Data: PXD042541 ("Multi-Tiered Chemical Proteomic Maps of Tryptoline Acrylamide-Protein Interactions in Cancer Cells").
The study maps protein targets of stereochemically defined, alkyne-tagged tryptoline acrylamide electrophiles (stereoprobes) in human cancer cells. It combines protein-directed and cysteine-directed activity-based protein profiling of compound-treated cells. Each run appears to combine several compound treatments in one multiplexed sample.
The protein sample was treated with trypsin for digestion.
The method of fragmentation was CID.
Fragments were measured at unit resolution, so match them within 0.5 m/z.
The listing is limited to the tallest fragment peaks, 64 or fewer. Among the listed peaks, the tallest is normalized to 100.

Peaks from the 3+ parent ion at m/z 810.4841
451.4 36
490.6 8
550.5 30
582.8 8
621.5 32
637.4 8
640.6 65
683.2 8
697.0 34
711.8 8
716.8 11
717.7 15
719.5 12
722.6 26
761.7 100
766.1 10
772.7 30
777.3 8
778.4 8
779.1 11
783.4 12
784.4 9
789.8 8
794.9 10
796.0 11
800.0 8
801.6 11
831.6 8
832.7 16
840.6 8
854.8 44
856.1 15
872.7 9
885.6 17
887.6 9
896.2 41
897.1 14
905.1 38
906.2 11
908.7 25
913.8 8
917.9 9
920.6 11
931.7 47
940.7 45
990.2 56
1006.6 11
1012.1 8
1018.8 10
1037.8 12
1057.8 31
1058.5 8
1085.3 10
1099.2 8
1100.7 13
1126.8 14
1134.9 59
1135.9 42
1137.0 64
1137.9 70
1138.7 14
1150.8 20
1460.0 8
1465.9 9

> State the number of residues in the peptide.
Residues: 13.

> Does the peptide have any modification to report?
Yes (a TMTpro tag on the N-terminus, a TMTpro tag on K2 and a TMTpro tag on K13).

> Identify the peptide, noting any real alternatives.
(tmtpro)-LK(tmtpro)ENADLEWTAVK(tmtpro) 99%

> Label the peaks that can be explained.
451.4: y1 +K(tmtpro), 550.5: y2 +V, 621.5: y3 +A, 722.6: y4 +T, 908.7: y5 +W, 1037.8: y6 +E, 1150.8: y7 +L, 1006.6: y12 2+, 490.6: b3 2+ +(tmtpro)-LK(tmtpro)E, 640.6: b6 2+ +NAD, 697.0: b7 2+ +L, 761.7: b8 2+ +E, 854.8: b9 2+ +W, 905.1: b10 2+ +T, 940.7: b11 2+ +A, 990.2: b12 2+ +V, 832.7: b2-H2O, 896.2: b10-H2O 2+, 931.7: b11-H2O 2+

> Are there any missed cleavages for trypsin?
1, after K2.

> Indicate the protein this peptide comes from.
Interleukin-1 receptor-associated kinase 1 (IRAK1, P51617), residues 241 to 253.

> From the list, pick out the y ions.
y1, y2, y3, y4, y5, y6, y7 and y12.